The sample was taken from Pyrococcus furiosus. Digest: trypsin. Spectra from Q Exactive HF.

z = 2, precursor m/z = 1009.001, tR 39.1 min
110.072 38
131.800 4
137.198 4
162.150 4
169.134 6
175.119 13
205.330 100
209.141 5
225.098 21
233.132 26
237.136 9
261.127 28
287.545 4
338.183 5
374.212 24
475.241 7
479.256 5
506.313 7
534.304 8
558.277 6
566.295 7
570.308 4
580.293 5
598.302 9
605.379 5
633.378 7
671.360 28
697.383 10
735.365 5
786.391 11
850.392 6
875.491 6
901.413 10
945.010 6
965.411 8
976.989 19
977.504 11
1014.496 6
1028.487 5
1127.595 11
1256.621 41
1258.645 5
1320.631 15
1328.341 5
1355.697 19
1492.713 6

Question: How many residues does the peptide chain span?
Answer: 16 residues in total.

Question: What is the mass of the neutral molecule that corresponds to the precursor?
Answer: That works out to 2015.987 Da: (m/z − 1.00728) × 2.

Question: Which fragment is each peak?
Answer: 175.119 y1 +R, 338.183 y2 +Y, 475.241 y3 +H, 735.365 y5 +IM[Oxidation], 850.392 y6 +D, 965.411 y7 +D, 1320.631 y10 +ELI, 261.127 b2 +M[Oxidation]L, 374.212 b3 +L, 598.302 b5 +SH, 697.383 b6 +V, 558.277 y4-64, 671.360 y5-64, 786.391 y6-64, 901.413 y7-64, 1014.496 y8-64, 1256.621 y10-64, 1355.697 y11-64, 534.304 b5-64, 580.293 b5-18, 633.378 b6-64, 233.132 a2, 570.308 a5, 110.072 immonium H

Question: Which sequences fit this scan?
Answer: M[Oxidation]LLSHVELIDDIM[Oxidation]HYR
Match probability: 0.99

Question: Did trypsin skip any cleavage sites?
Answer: None were missed.